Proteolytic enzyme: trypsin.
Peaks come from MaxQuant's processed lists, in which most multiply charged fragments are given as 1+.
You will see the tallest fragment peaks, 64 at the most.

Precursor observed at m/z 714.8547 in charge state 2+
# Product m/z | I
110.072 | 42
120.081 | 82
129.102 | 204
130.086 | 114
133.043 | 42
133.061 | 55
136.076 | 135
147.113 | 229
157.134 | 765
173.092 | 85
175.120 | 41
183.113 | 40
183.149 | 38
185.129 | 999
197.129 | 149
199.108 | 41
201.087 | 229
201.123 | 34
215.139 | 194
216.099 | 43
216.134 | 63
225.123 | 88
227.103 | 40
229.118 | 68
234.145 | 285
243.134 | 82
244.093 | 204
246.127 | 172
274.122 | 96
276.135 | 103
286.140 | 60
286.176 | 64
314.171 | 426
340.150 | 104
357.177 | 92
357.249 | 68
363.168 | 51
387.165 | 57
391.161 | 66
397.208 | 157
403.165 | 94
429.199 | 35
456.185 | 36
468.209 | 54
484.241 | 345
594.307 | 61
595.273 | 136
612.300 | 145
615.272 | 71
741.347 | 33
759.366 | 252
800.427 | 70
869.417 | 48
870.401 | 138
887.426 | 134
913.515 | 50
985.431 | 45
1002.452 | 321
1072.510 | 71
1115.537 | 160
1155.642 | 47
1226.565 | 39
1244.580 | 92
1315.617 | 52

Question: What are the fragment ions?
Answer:
- 147.113: y1 +K
- 234.145: y2 +S
- 397.208: y3 +Y
- 484.241: y4 +S
- 612.300: y5 +Q
- 759.366: y6 +F
- 887.426: y7 +Q
- 1002.452: y8 +D
- 1115.537: y9 +L
- 1244.580: y10 +E
- 1315.617: y11 +A
- 185.129: b2 +LA
- 314.171: b3 +E
- 129.102: y1-H2O
- 130.086: y1-NH3
- 216.134: y2-H2O
- 595.273: y5-NH3
- 869.417: y7-H2O
- 870.401: y7-NH3
- 985.431: y8-NH3
- 1226.565: y10-H2O
- 157.134: a2
- 286.176: a3
- 173.092: internal AE-CO
- 201.087: internal AE
- 201.123: internal LD-CO
- 215.139: internal EL-CO
- 216.099: internal QS
- 225.123: internal EL-H2O
- 229.118: internal LD
- 243.134: internal EL
- 244.093: internal DQ
- 276.135: internal QF
- 357.177: internal LDQ
- 363.168: internal FQS
- 391.161: internal DQF
- 429.199: internal AELD
- 120.081: Imm-F
- 136.076: Imm-Y

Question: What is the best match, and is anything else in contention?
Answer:
* LAELDQFQSYSK, very high, 99%

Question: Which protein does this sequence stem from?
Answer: Glutaminyl-peptide cyclotransferase (LOC118264153, A0A9R0CXC6, Spodoptera frugiperda), residues 255 to 266.

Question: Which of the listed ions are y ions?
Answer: y1, y2, y3, y4, y5, y6, y7, y8, y9, y10 and y11.

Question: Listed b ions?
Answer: b2 and b3.